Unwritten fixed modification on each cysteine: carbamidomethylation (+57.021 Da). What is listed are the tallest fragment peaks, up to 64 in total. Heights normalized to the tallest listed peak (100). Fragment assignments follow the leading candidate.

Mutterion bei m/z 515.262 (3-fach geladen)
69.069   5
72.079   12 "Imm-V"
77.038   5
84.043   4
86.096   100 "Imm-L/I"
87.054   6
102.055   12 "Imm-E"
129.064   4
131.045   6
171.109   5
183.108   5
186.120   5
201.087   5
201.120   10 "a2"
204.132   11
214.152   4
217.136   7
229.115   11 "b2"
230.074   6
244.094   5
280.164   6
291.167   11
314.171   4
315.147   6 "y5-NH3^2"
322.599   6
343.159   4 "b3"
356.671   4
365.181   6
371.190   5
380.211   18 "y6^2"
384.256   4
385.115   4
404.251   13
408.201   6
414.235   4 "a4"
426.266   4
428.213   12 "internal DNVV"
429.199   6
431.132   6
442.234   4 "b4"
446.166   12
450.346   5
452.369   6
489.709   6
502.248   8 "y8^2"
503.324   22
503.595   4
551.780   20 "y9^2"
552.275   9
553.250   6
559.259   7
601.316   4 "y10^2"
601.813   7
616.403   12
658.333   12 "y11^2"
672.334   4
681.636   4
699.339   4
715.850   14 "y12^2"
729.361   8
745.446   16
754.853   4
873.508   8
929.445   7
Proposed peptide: LDNVVEDIRDEAR (confidence 99%)
PTMs: none
Formula: C63H106N20O25
Bond coverage: 6 of 12
Stretches of unproven order: E6-D7, I8-R13

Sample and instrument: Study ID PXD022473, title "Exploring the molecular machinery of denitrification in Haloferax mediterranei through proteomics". organism=Haloferax mediterranei ATCC 33500. Experimental condition: strain: R-4 (ATCC 33500); material: membrane fraction (detergent micelles); genotype: wild type; treatment: anaerobic with 50 mM nitrate (denitrifying); time: 6 days anaerobic incubation; medium: 20% salt water with 0.5% yeast extract; extract: Triton X-100 solubilised membrane proteins; method: reversed-phase peptide LC, positive ESI QTOF, Auto MS/MS. Cleaved with trypsin. These are CID spectra.